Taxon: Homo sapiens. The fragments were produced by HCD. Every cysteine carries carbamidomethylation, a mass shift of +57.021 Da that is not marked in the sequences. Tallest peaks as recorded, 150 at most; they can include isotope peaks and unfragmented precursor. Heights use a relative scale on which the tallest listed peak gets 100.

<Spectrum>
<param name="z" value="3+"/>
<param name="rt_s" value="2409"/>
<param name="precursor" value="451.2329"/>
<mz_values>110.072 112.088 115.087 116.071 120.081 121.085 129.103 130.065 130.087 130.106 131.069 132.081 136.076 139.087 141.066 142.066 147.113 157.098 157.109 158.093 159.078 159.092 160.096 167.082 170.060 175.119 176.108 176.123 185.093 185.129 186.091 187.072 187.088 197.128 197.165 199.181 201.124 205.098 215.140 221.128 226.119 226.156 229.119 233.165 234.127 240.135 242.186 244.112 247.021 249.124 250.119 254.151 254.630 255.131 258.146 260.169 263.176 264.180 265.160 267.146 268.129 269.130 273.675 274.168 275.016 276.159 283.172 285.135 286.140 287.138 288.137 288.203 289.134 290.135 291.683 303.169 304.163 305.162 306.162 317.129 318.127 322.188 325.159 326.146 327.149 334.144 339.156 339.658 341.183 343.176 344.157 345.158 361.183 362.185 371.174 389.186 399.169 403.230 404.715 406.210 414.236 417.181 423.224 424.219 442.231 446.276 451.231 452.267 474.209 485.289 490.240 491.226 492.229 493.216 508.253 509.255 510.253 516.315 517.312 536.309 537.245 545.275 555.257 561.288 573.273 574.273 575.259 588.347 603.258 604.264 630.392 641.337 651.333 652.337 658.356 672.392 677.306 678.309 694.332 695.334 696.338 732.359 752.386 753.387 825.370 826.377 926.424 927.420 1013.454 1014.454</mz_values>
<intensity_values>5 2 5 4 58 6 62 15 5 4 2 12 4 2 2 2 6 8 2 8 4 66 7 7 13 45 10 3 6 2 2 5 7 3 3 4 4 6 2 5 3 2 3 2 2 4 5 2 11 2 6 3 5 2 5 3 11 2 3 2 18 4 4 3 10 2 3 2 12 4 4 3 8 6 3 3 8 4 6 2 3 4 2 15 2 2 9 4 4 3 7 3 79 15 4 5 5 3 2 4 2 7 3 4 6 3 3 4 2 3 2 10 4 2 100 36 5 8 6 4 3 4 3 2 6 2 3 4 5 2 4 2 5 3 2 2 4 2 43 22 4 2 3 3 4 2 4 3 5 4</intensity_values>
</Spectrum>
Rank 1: IKPSTMWFGER
Confidence: 0.98
Could also be: n/a
Modifications: none
Theoretical neutral mass: 1350.6754 Da
Precursor mass error: +1.1 ppm
Matched intensity: 60%
Source protein: Protein artemis (DCLRE1C, Q96SD1)
Position in protein: 287-297
Taxon: Homo sapiens
Measured neutral mass: 1350.677 Da
Fragment annotation: [(112.088, "Imm-R-NH3"), (120.081, "Imm-F"), (121.085, "Imm-F isotope"), (157.098, "internal PS-CO"), (157.109, "y1-H2O"), (158.093, "y1-NH3"), (159.078, "internal GE-CO"), (159.092, "Imm-W"), (160.096, "Imm-W isotope"), (167.082, "internal PS-H2O"), (175.119, "y1"), (176.123, "y1 isotope"), (185.093, "internal PS"), (187.072, "internal GE"), (205.098, "internal FG"), (226.156, "internal KP"), (242.186, "b2"), (254.630, "y4 2+"), (255.131, "y4 2+ isotope"), (268.129, "internal PST-H2O"), (269.130, "internal PST-H2O isotope"), (286.140, "internal PST"), (287.138, "y2-NH3"), (290.135, "internal MW-CO"), (304.163, "y2"), (318.127, "internal MW"), (339.156, "y5-NH3 2+"), (339.658, "y5-NH3 2+ isotope"), (343.176, "y3-H2O"), (344.157, "y3-NH3"), (345.158, "y3-NH3 isotope"), (361.183, "y3"), (362.185, "y3 isotope"), (414.236, "internal KPST"), (417.181, "internal PSTM"), (451.231, "p 3+"), (490.240, "y4-H2O"), (491.226, "y4-NH3"), (492.229, "y4-NH3 isotope"), (508.253, "y4"), (509.255, "y4 isotope"), (603.258, "internal PSTMW"), (604.264, "internal PSTMW isotope"), (641.337, "b6-NH3"), (658.356, "b6"), (677.306, "y5-NH3"), (678.309, "y5-NH3 isotope"), (694.332, "y5"), (695.334, "y5 isotope"), (696.338, "y5 2nd isotope"), (825.370, "y6"), (826.377, "y6 isotope"), (926.424, "y7"), (927.420, "y7 isotope"), (1013.454, "y8"), (1014.454, "y8 isotope")]